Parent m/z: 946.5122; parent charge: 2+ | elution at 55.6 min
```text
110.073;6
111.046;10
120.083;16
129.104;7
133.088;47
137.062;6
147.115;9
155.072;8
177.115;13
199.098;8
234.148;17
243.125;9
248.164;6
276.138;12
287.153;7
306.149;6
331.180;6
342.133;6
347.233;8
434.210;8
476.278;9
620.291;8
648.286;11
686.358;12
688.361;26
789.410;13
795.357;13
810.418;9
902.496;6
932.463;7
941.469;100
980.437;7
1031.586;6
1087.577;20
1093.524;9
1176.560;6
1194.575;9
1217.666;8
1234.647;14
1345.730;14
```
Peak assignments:
y_1: 147.115
y_2: 248.164
y_9: 1031.586
y_10: 1217.666
y_12: 1345.730
b_3: 306.149
b_4: 434.210
y_1-H2O: 129.104
imm F: 120.083
ID: SAFQLGAWLDKEGQLTK
Estimated confidence: probable
Mods: none; Elemental formula: C86H134N22O26; Bond coverage: 7 of 16; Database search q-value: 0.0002; Taxon: Carnobacterium divergens; Observed mass: 1891.010 Da; Order not fixed by the main ion series: S1-F3, G6-A7, L9-L15

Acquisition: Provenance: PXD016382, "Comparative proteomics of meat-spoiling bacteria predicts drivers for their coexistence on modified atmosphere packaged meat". Conditions of this sample: material: bacterial cells; medium: meat simulation medium; time: exponential growth phase. Protease used: trypsin. Run on Q Exactive HF-X, fragmented with HCD.